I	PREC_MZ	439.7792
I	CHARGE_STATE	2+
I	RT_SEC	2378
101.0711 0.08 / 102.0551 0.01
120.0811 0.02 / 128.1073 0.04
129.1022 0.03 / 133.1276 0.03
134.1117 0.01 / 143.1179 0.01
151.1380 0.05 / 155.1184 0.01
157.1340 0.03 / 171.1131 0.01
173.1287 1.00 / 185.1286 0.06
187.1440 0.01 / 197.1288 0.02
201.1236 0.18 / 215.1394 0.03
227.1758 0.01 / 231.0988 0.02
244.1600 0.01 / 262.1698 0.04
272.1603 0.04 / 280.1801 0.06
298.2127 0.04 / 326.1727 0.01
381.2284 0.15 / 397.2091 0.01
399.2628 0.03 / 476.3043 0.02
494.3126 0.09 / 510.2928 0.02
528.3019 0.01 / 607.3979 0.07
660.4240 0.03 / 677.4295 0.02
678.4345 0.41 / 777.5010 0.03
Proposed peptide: TVALLTEK[Label:2H(4)] [99%]
PTMs: a SILAC label on K8; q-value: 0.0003; Source protein: Mitochondrial inner membrane m-AAA protease component AFG3L2 (AFG3L2, Q9Y4W6); Protein positions: 712-719; Protein's organism: Homo sapiens; Observed mass: 877.544 Da
Labelled peaks: [(102.06, "imm E"), (133.13, "y1-18"), (134.11, "y1-17"), (143.12, "internal VA-28"), (151.14, "y1"), (157.13, "internal AL-28"), (171.11, "internal VA"), (173.13, "a2"), (185.13, "internal AL"), (187.14, "internal LT-28"), (197.13, "internal LT-18"), (201.12, "b2"), (215.14, "internal LT"), (227.18, "internal LL"), (231.10, "internal TE"), (262.17, "y2-18"), (272.16, "b3"), (280.18, "y2"), (298.21, "internal ALL"), (381.23, "y3"), (399.26, "internal ALLT"), (476.30, "y4-18"), (494.31, "y4"), (607.40, "y5"), (660.42, "y6-18"), (678.43, "y6"), (777.50, "y7")]

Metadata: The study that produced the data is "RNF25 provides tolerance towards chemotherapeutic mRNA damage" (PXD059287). Species: Homo sapiens. enzyme=trypsin. Acquired on Q Exactive Plus with HCD.